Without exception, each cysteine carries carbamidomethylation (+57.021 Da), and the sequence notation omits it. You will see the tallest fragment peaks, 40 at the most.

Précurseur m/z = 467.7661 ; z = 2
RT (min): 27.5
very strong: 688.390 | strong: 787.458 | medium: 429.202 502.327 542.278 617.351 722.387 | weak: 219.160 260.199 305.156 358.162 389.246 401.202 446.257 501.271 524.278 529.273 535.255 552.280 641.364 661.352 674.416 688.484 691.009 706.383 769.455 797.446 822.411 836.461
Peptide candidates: {"FVADLELK": "99%"}
Modified residues: none; Formula: C44H71N9O13; Monoisotopic mass: 933.5171 Da; Precursor error: +0.5 ppm; Intensity explained: 75%; Bond coverage: 6 of 7; Measured neutral mass: 933.518 Da; Order not fixed by the main ion series: L7-K8
Peak labels:
y2: 260.199
DLE internal: 358.162
y3: 389.246
ADLE internal: 429.202
y4: 502.327
y5: 617.351
y6: 688.390
y7-18: 769.455
y7: 787.458

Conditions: The sample under study is from Phytophthora nicotianae. The study asks which membrane proteins of Phytophthora parasitica zoospores could mediate environmental sensing, and whether they are polarized between flagella and cell body. Flagella and cell bodies were separated by vortexing, enriched for membrane proteins, gel-fractionated into bands and analysed by label-free LC-MS/MS in four biological replicates per fraction. Recorded for this sample: material: zoospore flagella membrane fraction; time: zoospore stage; medium: V8 liquid medium, then 2% water agar for 7 days, zoospores released in water; extract: membrane-enriched (Mem-PER), SDS-PAGE gel band in-gel tryptic digest. Proteins were proteolysed with trypsin. Source instrument: timsTOF Pro.